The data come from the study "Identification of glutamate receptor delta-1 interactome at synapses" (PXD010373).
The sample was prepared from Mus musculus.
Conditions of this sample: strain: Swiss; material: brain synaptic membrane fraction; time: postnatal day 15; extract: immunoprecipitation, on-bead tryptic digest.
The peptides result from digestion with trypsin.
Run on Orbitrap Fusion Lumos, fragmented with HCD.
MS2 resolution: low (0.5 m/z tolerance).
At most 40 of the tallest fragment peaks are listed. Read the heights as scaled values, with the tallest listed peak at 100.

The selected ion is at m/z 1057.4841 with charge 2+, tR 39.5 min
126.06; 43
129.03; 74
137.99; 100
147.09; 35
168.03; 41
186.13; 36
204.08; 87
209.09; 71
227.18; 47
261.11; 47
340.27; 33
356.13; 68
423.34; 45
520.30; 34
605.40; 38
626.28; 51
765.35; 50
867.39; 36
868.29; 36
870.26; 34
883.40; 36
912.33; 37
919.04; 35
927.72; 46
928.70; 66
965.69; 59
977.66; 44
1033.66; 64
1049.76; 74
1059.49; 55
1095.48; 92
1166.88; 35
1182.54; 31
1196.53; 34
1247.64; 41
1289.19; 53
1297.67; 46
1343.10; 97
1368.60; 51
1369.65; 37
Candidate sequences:
#1 ASTPEIM[Oxidation]ATTPDGTVSYDNK, 90%
PTMs: oxidation on M7
Molecular formula: C88H140N22O36S
Calculated monoisotopic mass: 2112.9521 Da
Bonds covered: 8 of 19
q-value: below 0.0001
Protein: Protein furry homolog (Fry, E9Q8I9)
Protein positions: 938-957
Taxon: Mus musculus
Measured neutral mass: 2112.954 Da
Residues whose order the peaks leave open: A1-M7, P11-D12, G13-V15, S16-D18
Fragment assignments:
129.03 y(1)-H2O
147.09 y(1)
261.11 y(2)
626.28 y(5)
883.40 y(8)
1095.48 y(10)
1196.53 y(11)
1297.67 y(12)
1368.60 y(13)
1369.65 y(13) M+1